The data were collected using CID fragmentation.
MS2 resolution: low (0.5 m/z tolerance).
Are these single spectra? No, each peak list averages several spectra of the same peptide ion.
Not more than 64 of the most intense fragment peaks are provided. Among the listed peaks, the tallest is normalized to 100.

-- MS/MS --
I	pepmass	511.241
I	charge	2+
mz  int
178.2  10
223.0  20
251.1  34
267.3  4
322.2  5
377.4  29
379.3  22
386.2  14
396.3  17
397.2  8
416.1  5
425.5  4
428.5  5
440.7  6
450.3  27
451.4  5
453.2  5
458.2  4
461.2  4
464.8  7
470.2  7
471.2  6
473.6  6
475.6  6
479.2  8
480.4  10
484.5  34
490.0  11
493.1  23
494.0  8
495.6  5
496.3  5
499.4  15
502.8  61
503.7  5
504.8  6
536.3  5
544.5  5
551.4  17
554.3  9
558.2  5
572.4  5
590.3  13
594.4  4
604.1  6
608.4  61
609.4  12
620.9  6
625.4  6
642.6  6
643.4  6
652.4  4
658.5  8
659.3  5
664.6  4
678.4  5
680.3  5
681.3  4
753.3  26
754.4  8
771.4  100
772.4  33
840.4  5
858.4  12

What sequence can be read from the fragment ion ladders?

The 2+ precursor at m/z 511.241 corresponds to a neutral mass of 1020.467 Da.

Take water plus a proton (19.018) as the start and read the y series from the C-terminus:
y2 322.2: +303.2 = a mass that would fit F + R, or M(+15.99) + R
y3 379.3: +57.1 = G
y4 450.3: +71.0 = A
y5 551.4: +101.1 = T
y6 608.4: +57.0 = G
y7 771.4: +163.0 = Y
y8 858.4: +87.0 = S
Whole peptide (MH+) minus the last y ion: 163.1 = Y

Reading from the N-terminal end, the b series starts at a proton (1.007):
b2 251.1: +250.1 = a mass that would fit C + F, or C + M(+15.99), or H + L/I, or S + Y
b ion 572.4: +321.3 = a stretch of undetermined residues

Sequence with mass gaps: YSYGTAG[303.2 Da].

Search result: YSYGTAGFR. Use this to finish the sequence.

303.2 = FR (calculated 303.170)
Total: 1020.466 Da calculated, 1020.467 Da from the precursor.

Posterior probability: 0.99
Fragment matches:
  251.1 b2
  322.2 y2
  377.4 y7-H2O²⁺
  379.3 y3
  386.2 a3
  396.3 b3-H2O
  450.3 y4
  451.4 y4 isotope
  453.2 b4-H2O
  551.4 y5
  554.3 b5-H2O
  572.4 b5
  590.3 y6-H2O
  608.4 y6
  609.4 y6 isotope
  625.4 b6-H2O
  771.4 y7
  772.4 y7 isotope
  840.4 y8-H2O
  858.4 y8